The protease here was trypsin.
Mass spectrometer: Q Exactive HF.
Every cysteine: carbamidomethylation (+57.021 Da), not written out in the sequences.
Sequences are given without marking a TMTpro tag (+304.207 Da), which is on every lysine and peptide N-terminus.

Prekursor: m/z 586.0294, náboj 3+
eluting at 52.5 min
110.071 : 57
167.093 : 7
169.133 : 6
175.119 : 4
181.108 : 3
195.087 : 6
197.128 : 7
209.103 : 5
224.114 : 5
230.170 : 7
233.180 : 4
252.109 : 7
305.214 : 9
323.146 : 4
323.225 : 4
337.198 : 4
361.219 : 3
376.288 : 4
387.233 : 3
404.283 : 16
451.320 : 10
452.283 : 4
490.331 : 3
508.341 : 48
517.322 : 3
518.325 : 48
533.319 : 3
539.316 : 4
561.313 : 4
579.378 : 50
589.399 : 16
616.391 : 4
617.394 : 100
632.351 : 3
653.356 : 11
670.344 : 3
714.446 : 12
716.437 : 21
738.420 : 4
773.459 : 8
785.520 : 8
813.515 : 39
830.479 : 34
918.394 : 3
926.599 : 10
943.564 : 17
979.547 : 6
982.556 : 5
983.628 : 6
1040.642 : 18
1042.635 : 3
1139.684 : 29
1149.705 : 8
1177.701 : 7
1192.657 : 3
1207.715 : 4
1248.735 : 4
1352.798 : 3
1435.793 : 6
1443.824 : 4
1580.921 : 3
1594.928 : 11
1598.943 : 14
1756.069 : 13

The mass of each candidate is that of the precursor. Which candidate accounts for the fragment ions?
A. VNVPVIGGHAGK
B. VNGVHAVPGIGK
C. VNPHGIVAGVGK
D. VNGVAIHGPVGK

Answer: A (VNVPVIGGHAGK).

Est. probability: 0.99
Fragment matches:
  110.07 immonium H
  167.09 int. GH-CO
  169.13 int. VP-CO
  181.11 int. HA-CO
  195.09 int. GH
  197.13 int. VP
  209.10 int. HA
  252.11 int. GGH
  305.21 whole tag
  323.15 int. GGHA
  376.29 a1
  387.23 y5 2+
  404.28 b1
  451.32 y1
  490.33 a2
  508.34 y2
  518.33 b2
  561.31 int. PVIGGH
  579.38 y3
  589.40 a3
  617.39 b3
  714.45 b4
  716.44 y4
  773.46 y5
  785.52 a5
  813.52 b5
  830.48 y6
  926.60 b6
  943.56 y7
  983.63 b7
  1040.64 b8
  1042.64 y8
  1139.68 y9
  1149.71 a9
  1177.70 b9
  1248.74 b10
  1352.80 y11
  1756.07 parent